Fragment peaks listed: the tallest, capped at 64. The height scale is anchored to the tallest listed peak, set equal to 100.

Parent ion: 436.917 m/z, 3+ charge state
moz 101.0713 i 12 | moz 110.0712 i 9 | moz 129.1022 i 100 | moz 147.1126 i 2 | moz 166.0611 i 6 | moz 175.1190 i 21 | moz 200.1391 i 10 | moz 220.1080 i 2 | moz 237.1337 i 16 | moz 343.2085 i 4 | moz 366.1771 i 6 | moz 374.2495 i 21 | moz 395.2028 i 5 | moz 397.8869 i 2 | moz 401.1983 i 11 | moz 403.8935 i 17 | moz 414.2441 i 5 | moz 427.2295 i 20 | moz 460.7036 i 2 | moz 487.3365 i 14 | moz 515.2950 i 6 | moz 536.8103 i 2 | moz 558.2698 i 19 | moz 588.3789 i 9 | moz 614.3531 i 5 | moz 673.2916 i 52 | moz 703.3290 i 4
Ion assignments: 101.0713 is imm(Q); 110.0712 is imm(H); 175.1190 is y1; 237.1337 is b2; 366.1771 is b3; 374.2495 is y3; 403.8935 is y10(3+); 414.2441 is y7-NH3(2+); 487.3365 is y4; 536.8103 is y9(2+); 588.3789 is y5
Proposed sequence: VHEVQQTIAKR (near certain)
Modified residues: none
Elemental formula: C56H97N19O17
Monoisotopic mass: 1307.7310 Da
Matched intensity: 34%
Backbone bonds with an ion: 7 of 10
Organism: Pseudomonas putida
Measured neutral mass: 1307.729 Da

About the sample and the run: Material from Pseudomonas putida KT2440 was analysed. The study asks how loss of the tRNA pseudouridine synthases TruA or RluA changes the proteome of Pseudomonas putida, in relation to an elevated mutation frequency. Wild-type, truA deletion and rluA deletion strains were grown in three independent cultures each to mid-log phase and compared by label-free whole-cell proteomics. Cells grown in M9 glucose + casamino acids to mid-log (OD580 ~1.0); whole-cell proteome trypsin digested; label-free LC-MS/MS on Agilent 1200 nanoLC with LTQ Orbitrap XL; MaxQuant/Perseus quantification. Sample details: strain: PaW85 (KT2440 isogenic); material: whole cells; genotype: rluA deletion; medium: M9 glucose + casamino acids; time: mid-log phase. The protease used was trypsin. Instrument of acquisition: LTQ Orbitrap XL.